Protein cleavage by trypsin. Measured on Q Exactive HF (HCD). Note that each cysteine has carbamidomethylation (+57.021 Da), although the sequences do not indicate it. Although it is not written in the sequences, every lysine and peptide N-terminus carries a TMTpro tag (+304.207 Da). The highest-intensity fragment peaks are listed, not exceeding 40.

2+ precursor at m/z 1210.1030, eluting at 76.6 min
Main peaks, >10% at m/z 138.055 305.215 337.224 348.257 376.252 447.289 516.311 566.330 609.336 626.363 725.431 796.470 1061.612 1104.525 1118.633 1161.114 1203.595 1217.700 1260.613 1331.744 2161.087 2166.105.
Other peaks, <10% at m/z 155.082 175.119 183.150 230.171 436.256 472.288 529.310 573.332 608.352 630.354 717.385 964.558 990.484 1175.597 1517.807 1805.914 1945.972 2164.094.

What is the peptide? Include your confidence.
AAS(+79.97)GGSSGENVGPPAAVPGPLSR (0.99)

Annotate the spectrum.
155.082 [int(GP)]; 175.119 [y1]; 305.215 [tag ion]; 348.257 [a1]; 376.252 [b1]; 436.256 [int(PPAAV)]; 447.289 [b2]; 472.288 [y4]; 516.311 [b3-98]; 529.310 [y5]; 573.332 [b4-98]; 608.352 [y6-18]; 609.336 [y6-17]; 626.363 [y6]; 630.354 [b5-98]; 717.385 [b6-98]; 725.431 [y7]; 796.470 [y8]; 964.558 [y10]; 990.484 [b9-98]; 1061.612 [y11]; 1104.525 [b10-98]; 1118.633 [y12]; 1161.114 [parent-98^2]; 1203.595 [b11-98]; 1217.700 [y13]; 1260.613 [b12-98]; 1331.744 [y14]; 1517.807 [y16]; 1805.914 [y20]; 1945.972 [y22-98]

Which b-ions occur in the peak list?
b1 and b2.

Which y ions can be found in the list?
y1, y4, y5, y6, y7, y8, y10, y11, y12, y13, y14, y16 and y20.

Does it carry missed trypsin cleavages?
No missed sites.